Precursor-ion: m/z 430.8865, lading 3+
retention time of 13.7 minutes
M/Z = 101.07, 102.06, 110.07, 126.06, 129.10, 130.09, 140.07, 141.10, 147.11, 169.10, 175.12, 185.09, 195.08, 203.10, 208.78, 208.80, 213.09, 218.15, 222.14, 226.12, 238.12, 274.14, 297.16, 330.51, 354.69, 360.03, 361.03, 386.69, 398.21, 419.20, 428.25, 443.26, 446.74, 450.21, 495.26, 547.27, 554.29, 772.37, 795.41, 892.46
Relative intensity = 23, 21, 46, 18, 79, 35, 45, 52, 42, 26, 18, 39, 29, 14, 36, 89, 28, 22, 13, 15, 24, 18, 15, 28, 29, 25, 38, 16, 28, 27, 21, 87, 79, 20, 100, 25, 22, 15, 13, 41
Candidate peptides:
* ETAPPSHQPGAAK | very high
Elemental formula: C55H87N17O19
Monoisotopic mass: 1289.6364 Da
Mass error: +1.0 ppm
Matched intensity: 71%
Bonds covered: 7 of 12
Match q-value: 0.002
Cleavage: one end was not made by the enzyme
Peak identities: 495.26 is y10++, 443.26 is y5, 129.10 is y1-H2O, 446.74 is y9++, 141.10 is internal AP-CO, 110.07 is H immonium, 147.11 is y1, 892.46 is y9, 185.09 is internal PS, 130.09 is y1-NH3, 354.69 is y7++, 398.21 is y8++, 213.09 is b2-H2O, 330.51 is y10+++, 419.20 is internal PPSH, 169.10 is internal AP, 547.27 is internal PPSHQ, 101.07 is Q immonium, 218.15 is y2, 554.29 is y6-NH3, 102.06 is a1, 450.21 is internal PSHQ, 226.12 is internal QP, 297.16 is internal PGAA, 203.10 is a2, 222.14 is y5++, 795.41 is y8

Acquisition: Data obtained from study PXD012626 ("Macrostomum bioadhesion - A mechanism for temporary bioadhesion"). The sample comes from Macrostomum lignano. Sample conditions: strain: DV1; material: tail tissue; extract: deglycosylated. The proteins had been digested by trypsin. The spectra come from Q Exactive, and fragmentation was by HCD.